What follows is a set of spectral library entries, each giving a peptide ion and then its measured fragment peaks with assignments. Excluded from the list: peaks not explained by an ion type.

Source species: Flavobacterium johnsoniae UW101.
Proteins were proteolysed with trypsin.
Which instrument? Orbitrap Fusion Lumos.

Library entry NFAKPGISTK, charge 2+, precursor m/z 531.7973
602.347, 1.000 "y6"; 234.122, 0.593 "a2"; 801.478, 0.513 "y8"; 129.101, 0.290 "y1-18"; 262.117, 0.272 "b2"
730.441, 0.241 "y7"; 333.154, 0.198 "b3"; 120.080, 0.142 "imm F"; 335.191, 0.128 "y3"; 584.336, 0.108 "y6-18"
474.777, 0.104 "y9^2+"; 523.286, 0.100 "p-17^2+"; 200.138, 0.098 "internal-AK"; 147.112, 0.092 "y1"; 248.159, 0.069 "y2"
316.128, 0.067 "b3-17"; 505.294, 0.057 "y5"; 245.091, 0.042 "b2-17"; 130.085, 0.038 "y1-17"; 783.467, 0.036 "y8-18"
268.164, 0.035 "internal-PGI"; 948.541, 0.035 "y9"; 355.195, 0.035 "internal-PGIS"; 315.144, 0.034 "b3-18"; 712.430, 0.031 "y7-18"
396.258, 0.027 "internal-KPGI"; 230.149, 0.023 "y2-18"; 456.242, 0.023 "internal-PGIST"; 728.402, 0.021 "b7"; 155.081, 0.019 "internal-PG"
401.243, 0.017 "y8^2+"; 797.423, 0.016 "b8-18"; 365.724, 0.016 "y7^2+"; 448.274, 0.016 "y4"; 347.206, 0.014 "internal-FAK"
317.180, 0.014 "y3-18"; 444.222, 0.013 "b4-17"; 815.435, 0.013 "b8"
Reliability: high

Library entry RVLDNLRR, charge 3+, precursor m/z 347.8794
175.118, 1.000 "y1"; 369.259, 0.876 "b3"; 341.265, 0.396 "a3"; 112.086, 0.386 "imm R-17"; 256.176, 0.381 "b2"
443.266, 0.266 "y7^2+"; 158.091, 0.192 "y1-17"; 393.731, 0.173 "y6^2+"; 157.107, 0.164 "y1-18"; 228.181, 0.160 "a2"
434.753, 0.156 "y7-17^2+"; 239.149, 0.147 "b2-17"; 656.345, 0.096 "y5-17"; 352.233, 0.079 "b3-17"
Reliability: fairly high